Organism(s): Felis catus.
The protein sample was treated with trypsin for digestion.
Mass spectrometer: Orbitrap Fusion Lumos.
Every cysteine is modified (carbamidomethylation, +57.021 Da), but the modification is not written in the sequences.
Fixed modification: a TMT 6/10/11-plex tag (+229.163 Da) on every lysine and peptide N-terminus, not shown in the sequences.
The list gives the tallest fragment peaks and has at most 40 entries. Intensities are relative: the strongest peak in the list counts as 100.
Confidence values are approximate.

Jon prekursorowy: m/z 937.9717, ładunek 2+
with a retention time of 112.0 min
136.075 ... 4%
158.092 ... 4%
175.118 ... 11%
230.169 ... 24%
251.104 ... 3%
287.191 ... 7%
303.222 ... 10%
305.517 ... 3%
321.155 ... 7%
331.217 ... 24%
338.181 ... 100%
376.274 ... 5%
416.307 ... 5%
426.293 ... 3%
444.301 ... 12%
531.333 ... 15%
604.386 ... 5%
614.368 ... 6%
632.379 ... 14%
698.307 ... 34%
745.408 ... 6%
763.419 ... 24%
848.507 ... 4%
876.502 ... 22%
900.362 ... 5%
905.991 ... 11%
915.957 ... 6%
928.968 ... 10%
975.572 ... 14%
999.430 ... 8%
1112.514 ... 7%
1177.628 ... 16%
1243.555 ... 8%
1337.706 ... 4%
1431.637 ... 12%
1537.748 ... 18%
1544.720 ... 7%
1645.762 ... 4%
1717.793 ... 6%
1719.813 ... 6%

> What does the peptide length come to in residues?
Residues: 15.

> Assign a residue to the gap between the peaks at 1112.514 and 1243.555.
Observed difference: 131.041. Matching residue: methionine (M). Residue mass: 131.040.

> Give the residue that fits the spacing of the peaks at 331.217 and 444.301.
gap=113.084; residue=leucine or isoleucine (L/I); residue mass=113.084

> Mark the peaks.
136.075 [Imm-Y]; 158.092 [y1-NH3+]; 175.118 [y1+]; 230.169 [whole tag]; 303.222 [a1+]; 321.155 [y2-NH3+]; 331.217 [b1+]; 338.181 [y2+]; 416.307 [a2+]; 426.293 [b2-H2O+]; 444.301 [b2+]; 531.333 [b3+]; 604.386 [a4+]; 614.368 [b4-H2O+]; 632.379 [b4+]; 698.307 [y6+]; 745.408 [b5-H2O+]; 763.419 [b5+]; 848.507 [a6+]; 876.502 [b6+]; 900.362 [y8+]; 928.968 [p-H2O++]; 975.572 [b7+]; 999.430 [y9+]; 1112.514 [y10+]; 1177.628 [b9+]; 1243.555 [y11+]; 1431.637 [y13+]; 1537.748 [b13+]; 1544.720 [y14+]

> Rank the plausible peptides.
TLSTMIVSDTSGDYR
Estimated confidence: near certain, 99%